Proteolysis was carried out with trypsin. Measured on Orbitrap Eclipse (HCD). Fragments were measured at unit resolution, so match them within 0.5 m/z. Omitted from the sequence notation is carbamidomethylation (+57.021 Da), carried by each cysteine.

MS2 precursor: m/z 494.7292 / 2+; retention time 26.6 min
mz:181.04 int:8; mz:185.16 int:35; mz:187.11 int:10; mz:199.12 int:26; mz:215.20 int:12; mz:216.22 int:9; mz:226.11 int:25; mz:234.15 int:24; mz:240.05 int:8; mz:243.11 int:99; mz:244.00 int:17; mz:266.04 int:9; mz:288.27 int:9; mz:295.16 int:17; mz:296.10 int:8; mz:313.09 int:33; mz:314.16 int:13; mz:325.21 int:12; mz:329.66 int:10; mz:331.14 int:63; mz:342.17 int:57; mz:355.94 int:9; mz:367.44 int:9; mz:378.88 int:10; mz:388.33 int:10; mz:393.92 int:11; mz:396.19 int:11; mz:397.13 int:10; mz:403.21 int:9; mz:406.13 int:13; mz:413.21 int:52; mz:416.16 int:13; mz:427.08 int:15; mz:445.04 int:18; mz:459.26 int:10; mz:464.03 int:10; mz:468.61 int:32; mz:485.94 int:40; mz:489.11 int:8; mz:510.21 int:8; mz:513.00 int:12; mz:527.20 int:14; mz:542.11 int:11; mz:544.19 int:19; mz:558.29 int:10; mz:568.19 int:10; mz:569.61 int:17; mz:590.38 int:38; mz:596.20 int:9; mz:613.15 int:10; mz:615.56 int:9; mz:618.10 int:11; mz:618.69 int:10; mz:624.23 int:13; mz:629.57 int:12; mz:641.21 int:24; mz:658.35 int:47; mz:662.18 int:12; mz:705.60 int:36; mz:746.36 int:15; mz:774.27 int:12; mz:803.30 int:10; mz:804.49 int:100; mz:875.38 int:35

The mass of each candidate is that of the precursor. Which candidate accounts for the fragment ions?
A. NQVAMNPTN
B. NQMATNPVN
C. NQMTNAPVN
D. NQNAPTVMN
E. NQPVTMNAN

NQVAMNPTN, labeled A.

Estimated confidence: 99%
Ions assigned: a2 at 215.20 | b2-NH3 at 226.11 | y2 at 234.15 | b2 at 243.11 | b3-NH3 at 325.21 | y3 at 331.14 | b3 at 342.17 | b4-NH3 at 396.19 | b4 at 413.21 | p-H2O++ at 485.94 | b5-NH3 at 527.20 | b5 at 544.19 | b6 at 658.35 | y7 at 746.36